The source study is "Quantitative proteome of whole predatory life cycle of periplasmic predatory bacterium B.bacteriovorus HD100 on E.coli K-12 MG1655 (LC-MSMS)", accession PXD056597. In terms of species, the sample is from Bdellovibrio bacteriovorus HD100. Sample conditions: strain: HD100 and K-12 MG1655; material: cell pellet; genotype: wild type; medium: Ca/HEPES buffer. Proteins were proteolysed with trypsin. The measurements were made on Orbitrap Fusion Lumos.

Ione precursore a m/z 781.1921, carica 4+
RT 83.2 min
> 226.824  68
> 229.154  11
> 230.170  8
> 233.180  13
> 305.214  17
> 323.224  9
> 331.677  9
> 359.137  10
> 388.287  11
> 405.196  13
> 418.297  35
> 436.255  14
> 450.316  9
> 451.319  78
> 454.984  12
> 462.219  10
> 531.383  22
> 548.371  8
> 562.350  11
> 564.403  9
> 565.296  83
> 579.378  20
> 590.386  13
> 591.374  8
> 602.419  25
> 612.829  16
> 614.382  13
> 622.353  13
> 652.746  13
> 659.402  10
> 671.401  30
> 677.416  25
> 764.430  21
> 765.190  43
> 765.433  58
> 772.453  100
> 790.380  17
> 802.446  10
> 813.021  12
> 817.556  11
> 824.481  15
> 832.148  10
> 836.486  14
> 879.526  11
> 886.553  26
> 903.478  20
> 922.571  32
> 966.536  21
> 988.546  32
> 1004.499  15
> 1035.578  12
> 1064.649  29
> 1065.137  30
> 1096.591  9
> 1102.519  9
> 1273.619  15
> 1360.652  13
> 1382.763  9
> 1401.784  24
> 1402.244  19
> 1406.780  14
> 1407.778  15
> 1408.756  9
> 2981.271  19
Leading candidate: (tmtpro)-MEPM(ox)NAGDLAFFDK(tmtpro)IPLK(tmtpro)R (prob. 45%) / (tmtpro)-MEPM(ox)NAGDIAFFDK(tmtpro)IPLK(tmtpro)R (prob. 45%)
These differ only by I and L, which have the same mass.
Precursor neutral mass: 3120.739 Da
Matched peaks, taking the likeliest candidate:
y4	817.56
y6 3+	454.98
y8 2+	813.02
y9 2+	886.55
y9 3+	591.37
y11 3+	652.75
y13 2+	1064.65
b1	436.26
b2	565.30
b8-CH4SO	1102.52
precursor-CH4SO 4+	765.19
tag ion	305.21